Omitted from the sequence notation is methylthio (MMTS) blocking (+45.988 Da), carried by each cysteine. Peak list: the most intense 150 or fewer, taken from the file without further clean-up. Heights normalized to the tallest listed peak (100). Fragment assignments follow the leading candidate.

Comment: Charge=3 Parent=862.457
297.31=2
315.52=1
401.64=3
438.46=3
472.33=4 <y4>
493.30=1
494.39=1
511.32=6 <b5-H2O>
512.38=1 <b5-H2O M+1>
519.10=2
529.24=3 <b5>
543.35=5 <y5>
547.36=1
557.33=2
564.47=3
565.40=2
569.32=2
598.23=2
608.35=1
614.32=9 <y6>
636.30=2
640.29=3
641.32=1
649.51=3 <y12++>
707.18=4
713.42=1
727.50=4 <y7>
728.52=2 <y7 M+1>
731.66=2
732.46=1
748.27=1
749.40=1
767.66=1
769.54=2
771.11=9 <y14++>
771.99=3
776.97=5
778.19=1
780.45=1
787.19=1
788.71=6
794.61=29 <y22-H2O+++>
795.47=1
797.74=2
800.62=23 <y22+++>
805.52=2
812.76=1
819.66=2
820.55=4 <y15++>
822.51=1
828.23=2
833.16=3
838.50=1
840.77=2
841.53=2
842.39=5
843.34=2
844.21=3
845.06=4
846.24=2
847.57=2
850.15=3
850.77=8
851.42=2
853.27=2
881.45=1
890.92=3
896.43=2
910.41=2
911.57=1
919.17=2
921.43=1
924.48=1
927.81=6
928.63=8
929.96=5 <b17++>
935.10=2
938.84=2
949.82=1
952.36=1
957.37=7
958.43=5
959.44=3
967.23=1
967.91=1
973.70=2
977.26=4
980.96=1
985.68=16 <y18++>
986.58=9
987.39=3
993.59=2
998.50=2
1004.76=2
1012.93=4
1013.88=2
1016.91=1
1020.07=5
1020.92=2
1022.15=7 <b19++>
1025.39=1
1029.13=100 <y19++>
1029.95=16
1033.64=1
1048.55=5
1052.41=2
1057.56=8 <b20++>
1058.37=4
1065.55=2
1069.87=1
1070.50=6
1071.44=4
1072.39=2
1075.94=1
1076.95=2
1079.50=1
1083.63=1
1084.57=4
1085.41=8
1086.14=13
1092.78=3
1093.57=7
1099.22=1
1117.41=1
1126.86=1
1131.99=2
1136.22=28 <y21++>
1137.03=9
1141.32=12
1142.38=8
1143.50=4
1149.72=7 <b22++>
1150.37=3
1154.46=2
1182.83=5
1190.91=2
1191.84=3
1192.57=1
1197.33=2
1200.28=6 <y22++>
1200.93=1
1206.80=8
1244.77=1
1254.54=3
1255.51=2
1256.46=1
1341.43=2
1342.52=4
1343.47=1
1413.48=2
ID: SVQTLSDQSVQDALRDDLAAALLR [99%]
Mods: none
Molecular formula: C108H185N33O40
Share of listed intensity explained: 43%
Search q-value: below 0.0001
Protein: F-actin-capping protein subunit beta (BEMITA_LOCUS3155, A0A9P0CD56)
Protein's organism: Bemisia tabaci

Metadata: Sample species: Bemisia tabaci. Cleaved with trypsin. Spectra from LTQ Orbitrap Velos. The fragment scans are low resolution (about ±0.5 m/z).